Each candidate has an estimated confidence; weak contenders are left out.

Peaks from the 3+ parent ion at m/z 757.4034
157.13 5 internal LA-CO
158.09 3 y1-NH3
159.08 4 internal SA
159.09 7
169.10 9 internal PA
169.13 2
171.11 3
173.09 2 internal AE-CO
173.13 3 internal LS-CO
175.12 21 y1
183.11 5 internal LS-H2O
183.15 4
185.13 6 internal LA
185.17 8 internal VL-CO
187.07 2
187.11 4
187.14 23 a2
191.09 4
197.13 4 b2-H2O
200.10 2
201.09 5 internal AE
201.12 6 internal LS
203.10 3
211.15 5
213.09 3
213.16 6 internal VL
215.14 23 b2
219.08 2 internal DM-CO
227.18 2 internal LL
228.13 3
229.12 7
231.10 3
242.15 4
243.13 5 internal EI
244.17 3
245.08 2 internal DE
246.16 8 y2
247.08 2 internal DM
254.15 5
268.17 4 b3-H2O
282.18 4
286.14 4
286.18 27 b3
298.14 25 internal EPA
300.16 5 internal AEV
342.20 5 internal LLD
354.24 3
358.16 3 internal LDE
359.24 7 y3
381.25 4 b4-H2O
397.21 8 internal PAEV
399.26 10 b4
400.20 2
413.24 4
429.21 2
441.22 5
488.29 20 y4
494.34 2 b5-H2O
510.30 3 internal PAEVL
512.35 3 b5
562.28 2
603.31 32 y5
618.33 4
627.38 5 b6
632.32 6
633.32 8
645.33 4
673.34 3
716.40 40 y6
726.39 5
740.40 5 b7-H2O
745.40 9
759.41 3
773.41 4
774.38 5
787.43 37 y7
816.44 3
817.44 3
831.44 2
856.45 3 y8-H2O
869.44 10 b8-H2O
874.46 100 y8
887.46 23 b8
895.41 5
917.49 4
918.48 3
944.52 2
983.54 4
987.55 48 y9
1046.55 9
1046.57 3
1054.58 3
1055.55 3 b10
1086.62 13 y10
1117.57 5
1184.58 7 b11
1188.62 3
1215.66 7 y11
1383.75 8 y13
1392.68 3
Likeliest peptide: TLALLDMEPAEVLSALDEIAR, probability 99%
Mods: none; Monoisotopic mass: 2269.1875 Da; Bonds covered: 17 of 20; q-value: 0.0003; Species: Streptomyces rimosus; Neutral mass: 2269.188 Da; Order not shown by the fragments: T1-L2, M7-E8, P9-A10

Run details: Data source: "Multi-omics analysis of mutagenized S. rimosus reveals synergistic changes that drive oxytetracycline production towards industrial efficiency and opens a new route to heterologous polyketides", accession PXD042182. The biological material was derived from Streptomyces rimosus subsp. rimosus. The sample: material: cells. Proteins were cut into peptides with trypsin. Instrument for these spectra: Q Exactive HF. Note that fragments of known charge are reported as if singly charged.